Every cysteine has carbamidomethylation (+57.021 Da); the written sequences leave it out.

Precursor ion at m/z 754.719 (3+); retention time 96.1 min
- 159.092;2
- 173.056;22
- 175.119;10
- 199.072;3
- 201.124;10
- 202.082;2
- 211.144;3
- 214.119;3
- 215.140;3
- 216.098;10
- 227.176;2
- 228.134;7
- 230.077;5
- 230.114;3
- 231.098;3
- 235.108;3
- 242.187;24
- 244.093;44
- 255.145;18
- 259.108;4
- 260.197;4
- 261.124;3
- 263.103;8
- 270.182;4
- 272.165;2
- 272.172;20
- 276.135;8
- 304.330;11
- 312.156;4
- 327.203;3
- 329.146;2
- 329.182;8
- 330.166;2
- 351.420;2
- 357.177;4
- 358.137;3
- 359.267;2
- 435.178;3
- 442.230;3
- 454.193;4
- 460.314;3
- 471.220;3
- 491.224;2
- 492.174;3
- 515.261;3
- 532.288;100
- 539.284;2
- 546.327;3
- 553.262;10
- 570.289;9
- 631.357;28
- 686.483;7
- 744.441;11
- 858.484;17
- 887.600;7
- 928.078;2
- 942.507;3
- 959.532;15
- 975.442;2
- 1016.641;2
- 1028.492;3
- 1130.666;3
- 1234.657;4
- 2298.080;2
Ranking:
1. DGALNVDITEFQTNLVPYPR - toss-up, 50%
2. DGALNVDLTEFQTNLVPYPR - toss-up, 50%
Measured neutral mass: 2261.135 Da
Peak annotations for the leading candidate: b2 173.056 | y1 175.119 | internal-NV 214.119 | internal-IT 215.140 | a3 216.098 | internal-LN 228.134 | internal-QT 230.114 | internal-TE 231.098 | b3 244.093 | y2-NH3 255.145 | internal-PY 261.124 | y2 272.172 | internal-FQ 276.135 | internal-DIT-H2O 312.156 | internal-LNV 327.203 | internal-NVD 329.146 | a4 329.182 | internal-DIT 330.166 | b4 357.177 | internal-LNVD 442.230 | b5-NH3 454.193 | b5 471.220 | internal-FQTN 491.224 | y4-NH3 515.261 | y4 532.288 | b6-NH3 553.262 | b6 570.289 | y5 631.357 | y6 744.441 | y7 858.484 | y8-NH3 942.507 | y8 959.532 | b10 1028.492 | y10 1234.657

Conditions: Proteins were proteolysed with trypsin. The mass spectrometer used for acquisition was Q Exactive.